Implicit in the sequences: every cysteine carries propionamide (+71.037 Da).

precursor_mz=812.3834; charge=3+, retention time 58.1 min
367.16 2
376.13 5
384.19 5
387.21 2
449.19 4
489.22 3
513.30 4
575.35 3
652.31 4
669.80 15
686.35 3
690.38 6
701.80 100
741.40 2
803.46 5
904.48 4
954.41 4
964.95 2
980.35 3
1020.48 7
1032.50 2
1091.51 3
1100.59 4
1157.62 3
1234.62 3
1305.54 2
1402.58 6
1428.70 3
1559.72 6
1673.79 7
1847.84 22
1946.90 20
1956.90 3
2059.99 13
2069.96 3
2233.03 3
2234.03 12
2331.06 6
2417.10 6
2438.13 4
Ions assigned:
y5	575.35
y6 +D	690.38
y7 +I	803.46
y11	1234.62
y12++ +H	686.35
y13 +G	1428.70
y14 +M	1559.72
y15 +N	1673.79
y16 +C	1847.84
y17 +V	1946.90
y18 +I	2059.99
y19 +C	2234.03
b3 +NSC	376.13
b4 +I	489.22
b12	1402.58
b12++	701.80
y17-H2O++	964.95
internal-CIV	387.21
Proposed peptides: {"NSCIVCNMGHSNTEIDVTSLR": 0.99}
Mods: only the fixed ones; Chemical formula: C97H163N31O36S3; Theoretical neutral mass: 2434.1039 Da; Mass error: +10.0 ppm; Cleavages seen: 13 of 20; Observed mass: 2434.128 Da

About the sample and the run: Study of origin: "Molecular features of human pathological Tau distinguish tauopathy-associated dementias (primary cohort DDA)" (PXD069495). The biological material was derived from Homo sapiens. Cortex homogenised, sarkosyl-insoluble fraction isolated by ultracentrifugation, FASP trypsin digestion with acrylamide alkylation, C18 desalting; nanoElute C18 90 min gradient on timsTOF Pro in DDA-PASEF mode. Sample conditions: material: cerebral cortex; clinical group: chronic traumatic encephalopathy; extract: sarkosyl-insoluble fraction. For digestion, trypsin was used. The spectra were recorded on timsTOF Pro.